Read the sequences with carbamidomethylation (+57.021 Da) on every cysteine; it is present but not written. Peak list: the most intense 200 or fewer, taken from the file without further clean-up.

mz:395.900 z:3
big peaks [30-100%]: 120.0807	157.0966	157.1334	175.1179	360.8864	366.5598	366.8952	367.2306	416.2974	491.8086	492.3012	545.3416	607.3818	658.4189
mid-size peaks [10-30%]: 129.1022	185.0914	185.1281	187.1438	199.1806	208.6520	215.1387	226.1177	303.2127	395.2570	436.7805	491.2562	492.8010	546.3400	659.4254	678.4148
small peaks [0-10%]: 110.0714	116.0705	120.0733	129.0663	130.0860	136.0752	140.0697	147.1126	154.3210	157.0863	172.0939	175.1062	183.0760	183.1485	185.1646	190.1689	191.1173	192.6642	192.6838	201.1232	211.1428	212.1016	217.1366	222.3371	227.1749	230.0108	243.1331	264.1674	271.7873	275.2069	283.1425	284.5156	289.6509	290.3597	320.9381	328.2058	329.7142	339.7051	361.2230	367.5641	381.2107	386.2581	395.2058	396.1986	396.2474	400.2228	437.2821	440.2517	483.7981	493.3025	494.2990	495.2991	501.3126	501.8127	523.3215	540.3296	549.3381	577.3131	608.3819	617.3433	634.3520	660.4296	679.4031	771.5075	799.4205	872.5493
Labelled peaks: 157.0966 (a2); 175.1179 (y1); 185.0914 (b2); 208.6520 (y3^2); 264.1674 (y4-18^2); 303.2127 (y2); 329.7142 (y5^2); 386.2581 (y6^2); 416.2974 (y3); 436.7805 (y7^2); 437.2821 (y7^2 M+1); 492.3012 (y8-18^2); 492.8010 (y8-18^2 M+1); 493.3025 (y8-18^2 M+2); 545.3416 (y4); 546.3400 (y4 M+1); 658.4189 (y5); 659.4254 (y5 M+1); 660.4296 (y5 M+2); 771.5075 (y6); 872.5493 (y7)
Peptide: SPQ[Deamidated]TLLELKR
Certainty: weak
Also possible: SPQTLLELKR via the M+1 peak, very weak
Protein: Protein phosphatase 1 regulatory inhibitor subunit 16B (PPP1R16B, Q96T49) | Position in protein: 476-485 | Species: Homo sapiens

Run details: The biological source of the sample is Homo sapiens. Peptides were fragmented with HCD.